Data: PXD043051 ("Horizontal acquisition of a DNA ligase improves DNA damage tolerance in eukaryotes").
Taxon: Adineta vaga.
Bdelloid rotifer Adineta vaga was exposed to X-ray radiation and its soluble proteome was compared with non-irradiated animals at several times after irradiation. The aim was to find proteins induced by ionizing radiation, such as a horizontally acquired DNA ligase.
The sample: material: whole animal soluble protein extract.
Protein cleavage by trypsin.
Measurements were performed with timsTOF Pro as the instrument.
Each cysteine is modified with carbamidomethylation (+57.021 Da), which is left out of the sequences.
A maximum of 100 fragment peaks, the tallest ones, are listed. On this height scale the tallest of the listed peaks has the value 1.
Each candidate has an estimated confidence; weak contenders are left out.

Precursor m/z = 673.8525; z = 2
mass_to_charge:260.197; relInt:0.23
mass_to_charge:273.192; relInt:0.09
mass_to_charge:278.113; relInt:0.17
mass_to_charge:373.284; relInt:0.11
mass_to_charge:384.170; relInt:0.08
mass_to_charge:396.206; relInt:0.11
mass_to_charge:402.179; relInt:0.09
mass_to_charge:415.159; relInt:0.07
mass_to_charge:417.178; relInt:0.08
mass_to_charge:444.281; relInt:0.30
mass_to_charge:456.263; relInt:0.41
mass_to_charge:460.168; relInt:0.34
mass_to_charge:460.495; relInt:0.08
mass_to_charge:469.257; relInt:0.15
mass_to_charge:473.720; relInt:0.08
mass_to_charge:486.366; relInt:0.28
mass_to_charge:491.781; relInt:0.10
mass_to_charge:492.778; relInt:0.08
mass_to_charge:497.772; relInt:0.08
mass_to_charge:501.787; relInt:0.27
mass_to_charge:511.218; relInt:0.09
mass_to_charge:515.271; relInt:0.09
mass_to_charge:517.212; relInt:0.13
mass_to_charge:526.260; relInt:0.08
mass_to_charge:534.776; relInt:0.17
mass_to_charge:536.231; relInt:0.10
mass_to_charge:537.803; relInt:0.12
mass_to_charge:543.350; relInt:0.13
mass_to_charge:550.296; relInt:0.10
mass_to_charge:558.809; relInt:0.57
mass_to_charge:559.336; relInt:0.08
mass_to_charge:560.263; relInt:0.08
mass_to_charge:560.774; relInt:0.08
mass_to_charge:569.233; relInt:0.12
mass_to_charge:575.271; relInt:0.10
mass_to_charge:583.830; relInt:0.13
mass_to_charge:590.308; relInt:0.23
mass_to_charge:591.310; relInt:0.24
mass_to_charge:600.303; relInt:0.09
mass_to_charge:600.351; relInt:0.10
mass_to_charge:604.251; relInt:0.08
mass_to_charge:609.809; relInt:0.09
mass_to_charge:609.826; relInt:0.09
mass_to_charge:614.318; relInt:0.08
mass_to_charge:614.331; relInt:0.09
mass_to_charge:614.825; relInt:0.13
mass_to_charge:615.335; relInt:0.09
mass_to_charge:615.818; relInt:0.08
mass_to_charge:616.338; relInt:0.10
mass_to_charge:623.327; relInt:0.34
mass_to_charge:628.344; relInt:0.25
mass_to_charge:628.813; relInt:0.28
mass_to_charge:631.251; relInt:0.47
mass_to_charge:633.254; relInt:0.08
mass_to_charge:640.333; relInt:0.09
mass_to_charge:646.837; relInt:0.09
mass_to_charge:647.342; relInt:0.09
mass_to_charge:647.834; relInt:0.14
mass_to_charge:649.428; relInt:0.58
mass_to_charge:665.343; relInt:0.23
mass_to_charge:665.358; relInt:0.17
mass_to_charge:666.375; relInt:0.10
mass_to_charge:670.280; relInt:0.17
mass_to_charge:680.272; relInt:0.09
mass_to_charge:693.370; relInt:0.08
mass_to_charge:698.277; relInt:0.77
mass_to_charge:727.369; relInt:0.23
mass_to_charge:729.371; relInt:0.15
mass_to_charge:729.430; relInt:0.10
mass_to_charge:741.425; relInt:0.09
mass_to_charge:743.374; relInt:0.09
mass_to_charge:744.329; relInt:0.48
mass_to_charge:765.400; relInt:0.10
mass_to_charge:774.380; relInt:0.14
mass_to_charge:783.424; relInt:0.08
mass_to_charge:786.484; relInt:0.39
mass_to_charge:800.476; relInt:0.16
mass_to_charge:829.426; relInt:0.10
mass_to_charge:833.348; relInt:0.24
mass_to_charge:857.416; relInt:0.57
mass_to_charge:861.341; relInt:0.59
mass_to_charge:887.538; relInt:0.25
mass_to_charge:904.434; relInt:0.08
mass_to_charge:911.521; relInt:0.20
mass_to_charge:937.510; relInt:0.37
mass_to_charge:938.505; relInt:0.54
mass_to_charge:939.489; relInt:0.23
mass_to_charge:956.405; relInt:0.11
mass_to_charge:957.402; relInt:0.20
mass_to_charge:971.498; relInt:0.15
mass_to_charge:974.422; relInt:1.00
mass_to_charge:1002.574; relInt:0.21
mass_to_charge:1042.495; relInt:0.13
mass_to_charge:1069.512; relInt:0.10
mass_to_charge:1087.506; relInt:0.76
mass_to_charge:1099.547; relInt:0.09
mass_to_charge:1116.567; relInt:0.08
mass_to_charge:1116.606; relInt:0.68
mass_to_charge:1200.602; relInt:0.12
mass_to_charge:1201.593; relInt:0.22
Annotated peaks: y2 +IK at 260.197, y3 +L at 373.284, y4 +L at 486.366, y5 +Y at 649.428, y6 +H at 786.484, y7 +T at 887.538, y8 +D at 1002.574, y8(2+) at 501.787, y9 +N at 1116.606, y9(2+) at 558.809, y10(2+) +E at 623.327, b4 at 460.168, b6 +TH at 698.277, b7 +Y at 861.341, b8 +L at 974.422, b9 +L at 1087.506, b10 +I at 1200.602, y8-18(2+) at 492.778, y9-17(2+) at 550.296, y10-18(2+) at 614.318, y10-17(2+) at 614.825, b6-18 at 680.272, b8-18 at 956.405, b8-17 at 957.402, b9-18 at 1069.512, a6 at 670.280, a7 at 833.348, prec-17(2+) at 665.343, int THY-18 at 384.170, int THY at 402.179
Interpretation: TENDTHYLLIK
Confidence in the match: 0.99
Mods: none
Chemical formula: C60H95N15O20
Monoisotopic mass: 1345.6878 Da
Error: +2.0 ppm
Matched intensity: 46%
Bond coverage: 10 of 10
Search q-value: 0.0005
Observed mass: 1345.690 Da